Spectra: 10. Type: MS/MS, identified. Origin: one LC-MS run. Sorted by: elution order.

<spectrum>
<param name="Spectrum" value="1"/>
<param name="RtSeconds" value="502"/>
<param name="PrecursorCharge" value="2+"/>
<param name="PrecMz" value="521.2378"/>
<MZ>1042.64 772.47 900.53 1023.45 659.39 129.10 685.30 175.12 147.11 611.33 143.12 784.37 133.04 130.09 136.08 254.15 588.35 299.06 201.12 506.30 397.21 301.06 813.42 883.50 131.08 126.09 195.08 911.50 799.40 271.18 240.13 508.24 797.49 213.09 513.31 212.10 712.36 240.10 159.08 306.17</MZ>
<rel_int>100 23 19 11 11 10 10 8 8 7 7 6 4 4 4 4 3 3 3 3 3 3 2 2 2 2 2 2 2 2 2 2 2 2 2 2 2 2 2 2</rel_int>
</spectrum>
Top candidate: QEVC(cam)QSYK
Probability: 0.90
Not ruled out: none close
PTMs: carbamidomethylation on C4
Molecular formula: C43H68N12O16S
Order taken from the database: Q1-E2, C4-Q5, S6-Y7
Peak assignments: y1-H2O at 129.10; y1-NH3 at 130.09; imm C(cam) at 133.04; imm Y at 136.08; y1 at 147.11; b2-H2O at 240.10; y3 at 397.21; y4-NH3 at 508.24; y5 at 685.30; y6 at 784.37

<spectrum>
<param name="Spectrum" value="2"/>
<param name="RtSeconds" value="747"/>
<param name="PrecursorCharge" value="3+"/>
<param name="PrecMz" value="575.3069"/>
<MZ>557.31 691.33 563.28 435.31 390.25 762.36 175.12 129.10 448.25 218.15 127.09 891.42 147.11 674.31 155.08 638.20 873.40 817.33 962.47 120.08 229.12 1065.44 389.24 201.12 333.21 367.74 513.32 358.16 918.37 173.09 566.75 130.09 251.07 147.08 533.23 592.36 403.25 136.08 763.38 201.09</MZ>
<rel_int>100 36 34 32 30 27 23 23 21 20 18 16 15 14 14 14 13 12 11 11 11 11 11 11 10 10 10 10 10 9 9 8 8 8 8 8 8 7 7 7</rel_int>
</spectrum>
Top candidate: IAHAKAVAAEAQDTATR
Probability: 0.99
Not ruled out: none close
PTMs: none
Molecular formula: C72H122N24O25
Order taken from the database: I1-A6, V7-A9, T14-T16
Peak assignments: y1 at 175.12; y4 at 448.25; y5 at 563.28; b6 at 592.36; y6-NH3 at 674.31; y6 at 691.33; y7 at 762.36; y8-H2O at 873.40; y8 at 891.42

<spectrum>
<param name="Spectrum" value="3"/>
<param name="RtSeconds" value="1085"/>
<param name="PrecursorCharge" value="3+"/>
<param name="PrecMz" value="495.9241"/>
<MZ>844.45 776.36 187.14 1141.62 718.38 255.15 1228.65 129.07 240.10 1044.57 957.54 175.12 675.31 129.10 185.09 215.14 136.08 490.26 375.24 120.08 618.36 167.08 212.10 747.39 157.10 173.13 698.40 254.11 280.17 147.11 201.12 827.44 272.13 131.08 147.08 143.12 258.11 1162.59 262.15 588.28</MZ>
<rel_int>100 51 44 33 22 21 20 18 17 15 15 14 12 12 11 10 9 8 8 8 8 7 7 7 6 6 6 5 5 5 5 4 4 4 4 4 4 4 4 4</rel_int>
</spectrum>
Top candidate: EQSPSLPEKDTVR
Probability: 0.99
Not ruled out: none close
PTMs: none
Molecular formula: C62H104N18O24
Order taken from the database: E1-Q2, T11-V12
Peak assignments: internal-SP-CO at 157.10; internal-SP-H2O at 167.08; internal-SL-CO at 173.13; y1 at 175.12; internal-SP at 185.09; internal-SL at 201.12; b2-H2O at 240.10; internal-SPS-H2O at 254.11; b2 at 258.11; internal-SPS at 272.13; y3 at 375.24; y4 at 490.26; y5 at 618.36; y6 at 747.39; y7-NH3 at 827.44; y7 at 844.45; y8 at 957.54; y9 at 1044.57; y10 at 1141.62; y11 at 1228.65

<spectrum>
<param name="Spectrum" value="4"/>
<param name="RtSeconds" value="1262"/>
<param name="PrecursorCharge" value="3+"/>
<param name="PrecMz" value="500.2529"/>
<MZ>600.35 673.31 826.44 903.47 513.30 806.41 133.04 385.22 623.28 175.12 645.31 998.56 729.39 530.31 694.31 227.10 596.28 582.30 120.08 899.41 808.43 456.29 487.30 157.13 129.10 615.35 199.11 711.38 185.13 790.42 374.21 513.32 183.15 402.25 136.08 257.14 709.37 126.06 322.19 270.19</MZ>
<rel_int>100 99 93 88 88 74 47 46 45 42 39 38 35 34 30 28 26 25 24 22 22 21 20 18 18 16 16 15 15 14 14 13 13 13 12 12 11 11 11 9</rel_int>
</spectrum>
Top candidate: RLDQC(cam)PESPLQR
Probability: 0.99
Not ruled out: none close
PTMs: carbamidomethylation on C5
Molecular formula: C61H103N21O21S
Order taken from the database: R1-L2, P9-Q11
Peak assignments: imm C(cam) at 133.04; y1 at 175.12; b4++ at 257.14; b2 at 270.19; b3 at 385.22; y4 at 513.32; y5 at 600.35; a5 at 645.31; b5 at 673.31; y6-H2O at 711.38; y6 at 729.39; y7-H2O at 808.43; y7 at 826.44; b7 at 899.41

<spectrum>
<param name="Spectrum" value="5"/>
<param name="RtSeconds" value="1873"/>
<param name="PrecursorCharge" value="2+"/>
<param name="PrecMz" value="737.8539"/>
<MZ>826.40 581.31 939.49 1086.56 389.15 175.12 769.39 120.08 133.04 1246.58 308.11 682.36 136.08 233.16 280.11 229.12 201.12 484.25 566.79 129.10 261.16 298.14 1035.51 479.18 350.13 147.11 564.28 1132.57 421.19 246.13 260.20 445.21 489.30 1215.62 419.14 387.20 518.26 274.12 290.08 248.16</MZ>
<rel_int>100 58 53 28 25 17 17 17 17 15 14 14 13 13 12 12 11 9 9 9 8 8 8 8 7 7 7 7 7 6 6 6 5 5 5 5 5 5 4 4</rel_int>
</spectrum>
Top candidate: VEC(cam)FIGSTPPPDR
Probability: 0.99
Not ruled out: none close
PTMs: carbamidomethylation on C3
Molecular formula: C64H99N17O21S
Order taken from the database: V1-E2, P11-D12
Peak assignments: imm F at 120.08; imm C(cam) at 133.04; y1 at 175.12; a2 at 201.12; b2 at 229.12; internal-FI-CO at 233.16; internal-FI at 261.16; internal-C(cam)F-CO at 280.11; internal-EC(cam) at 290.08; internal-C(cam)F at 308.11; y3 at 387.20; b3 at 389.15; internal-C(cam)FI at 421.19; y4 at 484.25; y5-NH3 at 564.28; y5 at 581.31; y6 at 682.36; y7 at 769.39; y8 at 826.40; y9 at 939.49; y10 at 1086.56; y11 at 1246.58

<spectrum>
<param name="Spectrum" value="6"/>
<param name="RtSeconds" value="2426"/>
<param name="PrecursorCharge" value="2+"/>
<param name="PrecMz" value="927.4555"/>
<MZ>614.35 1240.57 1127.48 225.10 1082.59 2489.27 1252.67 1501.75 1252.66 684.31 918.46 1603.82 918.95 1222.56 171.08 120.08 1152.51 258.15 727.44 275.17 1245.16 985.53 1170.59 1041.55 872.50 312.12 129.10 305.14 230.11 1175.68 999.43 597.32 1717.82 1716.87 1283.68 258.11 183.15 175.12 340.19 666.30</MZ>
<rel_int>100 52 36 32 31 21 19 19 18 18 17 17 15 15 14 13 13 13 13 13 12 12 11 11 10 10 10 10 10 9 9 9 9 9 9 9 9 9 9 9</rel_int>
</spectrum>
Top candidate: HSQSMIEDAQLPLEQK
Probability: 0.99
Not ruled out: none close
PTMs: none
Molecular formula: C78H128N22O28S
Order taken from the database: S4-M5, D8-A9, P12-E14, Q15-K16
Peak assignments: y1-H2O at 129.10; b2 at 225.10; y2-NH3 at 258.15; y2 at 275.17; internal-PLE at 340.19; y5-NH3 at 597.32; y5 at 614.35; b6-H2O at 666.30; b6 at 684.31; y6 at 727.44; precursor-H2O++ at 918.46; precursor-NH3++ at 918.95; b9 at 999.43; y9 at 1041.55; b10 at 1127.48; y10 at 1170.59; b11-H2O at 1222.56; b11 at 1240.57; y11 at 1283.68; y13 at 1501.75; y15 at 1716.87

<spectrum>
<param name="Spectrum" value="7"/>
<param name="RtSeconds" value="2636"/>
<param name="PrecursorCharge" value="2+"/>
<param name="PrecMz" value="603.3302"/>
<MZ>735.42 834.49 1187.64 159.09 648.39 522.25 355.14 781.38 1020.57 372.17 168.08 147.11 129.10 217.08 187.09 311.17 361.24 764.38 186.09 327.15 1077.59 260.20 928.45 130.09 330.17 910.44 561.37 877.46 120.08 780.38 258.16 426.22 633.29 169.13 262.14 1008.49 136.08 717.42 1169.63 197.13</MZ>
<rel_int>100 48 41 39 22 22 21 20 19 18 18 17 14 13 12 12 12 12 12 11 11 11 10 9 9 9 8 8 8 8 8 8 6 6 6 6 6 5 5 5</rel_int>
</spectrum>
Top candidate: QGWVSSSLTLK
Probability: 0.99
Not ruled out: none close
PTMs: none
Molecular formula: C54H88N14O17
Order taken from the database: S7-L8
Peak assignments: y1-H2O at 129.10; y1-NH3 at 130.09; y1 at 147.11; imm W at 159.09; b2-H2O at 168.08; b2 at 186.09; y2 at 260.20; b3-NH3 at 355.14; y3 at 361.24; b3 at 372.17; y5 at 561.37; y6 at 648.39; y7-H2O at 717.42; y7 at 735.42; y8 at 834.49; b9-H2O at 928.45; y9 at 1020.57; y10 at 1077.59

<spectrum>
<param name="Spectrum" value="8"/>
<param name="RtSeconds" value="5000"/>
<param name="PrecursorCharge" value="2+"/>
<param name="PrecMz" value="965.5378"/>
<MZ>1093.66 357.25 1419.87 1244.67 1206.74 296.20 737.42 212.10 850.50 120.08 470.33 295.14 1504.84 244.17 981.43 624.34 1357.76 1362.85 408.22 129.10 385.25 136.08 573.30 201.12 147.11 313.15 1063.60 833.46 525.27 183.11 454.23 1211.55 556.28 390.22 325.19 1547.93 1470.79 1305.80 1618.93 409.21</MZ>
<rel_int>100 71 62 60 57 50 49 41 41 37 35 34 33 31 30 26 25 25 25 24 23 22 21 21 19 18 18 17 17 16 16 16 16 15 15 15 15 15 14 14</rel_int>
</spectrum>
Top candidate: NPTLFIFAENDVVIPLK
Probability: 0.99
Not ruled out: none close
PTMs: none
Molecular formula: C92H144N20O25
Order taken from the database: N1-P2, A8-V13, P15-L16
Peak assignments: imm F at 120.08; y1-H2O at 129.10; y1 at 147.11; b2 at 212.10; b3-H2O at 295.14; b3 at 313.15; y3 at 357.25; b4-H2O at 408.22; b4-NH3 at 409.21; y4 at 470.33; b5-NH3 at 556.28; b5 at 573.30; b7 at 833.46; y11 at 1244.67; y12 at 1357.76; y13 at 1504.84

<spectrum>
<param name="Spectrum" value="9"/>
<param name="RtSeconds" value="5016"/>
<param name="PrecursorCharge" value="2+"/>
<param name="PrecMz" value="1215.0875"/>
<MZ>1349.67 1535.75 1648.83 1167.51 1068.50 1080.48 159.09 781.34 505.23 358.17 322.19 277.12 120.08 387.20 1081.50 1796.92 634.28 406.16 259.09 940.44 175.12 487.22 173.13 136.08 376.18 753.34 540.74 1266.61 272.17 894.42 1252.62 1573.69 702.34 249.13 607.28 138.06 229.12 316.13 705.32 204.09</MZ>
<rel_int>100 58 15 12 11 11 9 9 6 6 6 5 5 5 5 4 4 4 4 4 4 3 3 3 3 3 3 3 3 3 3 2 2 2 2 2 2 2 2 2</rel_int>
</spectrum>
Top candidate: EFVEEFIWPAIQSSALYEDR
Probability: 0.99
Not ruled out: none close
PTMs: none
Molecular formula: C113H161N25O35
Order taken from the database: E1-F2, A10-I11, S13-D19
Peak assignments: imm F at 120.08; imm Y at 136.08; imm W at 159.09; y1 at 175.12; internal-VE at 229.12; a2 at 249.13; internal-EE at 259.09; b2 at 277.12; b3-H2O at 358.17; b3 at 376.18; internal-EEF at 406.16; b4-H2O at 487.22; b4 at 505.23; b5 at 634.28; b6 at 781.34; b7 at 894.42; y8 at 940.44; y9 at 1068.50; y11 at 1252.62; y12 at 1349.67; y13 at 1535.75; y14 at 1648.83

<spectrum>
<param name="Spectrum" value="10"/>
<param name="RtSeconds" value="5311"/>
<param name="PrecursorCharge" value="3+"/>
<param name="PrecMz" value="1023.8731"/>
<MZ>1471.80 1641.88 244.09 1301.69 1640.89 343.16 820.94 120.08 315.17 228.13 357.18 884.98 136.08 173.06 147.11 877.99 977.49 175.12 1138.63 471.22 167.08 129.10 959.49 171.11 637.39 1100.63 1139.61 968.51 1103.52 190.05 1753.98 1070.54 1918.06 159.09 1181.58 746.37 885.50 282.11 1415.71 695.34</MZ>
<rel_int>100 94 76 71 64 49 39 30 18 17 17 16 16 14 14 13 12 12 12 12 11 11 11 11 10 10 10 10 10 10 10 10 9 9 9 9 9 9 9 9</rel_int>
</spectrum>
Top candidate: DGAVVQNLDQLYIPVSEQHWIGFLSLK
Probability: 0.90
Not ruled out: none close
PTMs: none
Molecular formula: C142H217N35O41
Order taken from the database: D1-G2, V5-Y12, P14-Q18, H19-L26
Peak assignments: imm F at 120.08; y1-H2O at 129.10; imm Y at 136.08; y1 at 147.11; imm W at 159.09; b2 at 173.06; internal-GAV at 228.13; b3 at 244.09; a4 at 315.17; b4 at 343.16; internal-LDQ at 357.18; internal-QNLD at 471.22; y14++ at 820.94; y9 at 1100.63; y14 at 1640.89; y15 at 1753.98

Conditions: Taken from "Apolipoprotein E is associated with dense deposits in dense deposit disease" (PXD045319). Taxonomy: Homo sapiens. Sample details: material: laser-microdissected glomeruli (FFPE kidney biopsy). The protein sample was treated with trypsin for digestion.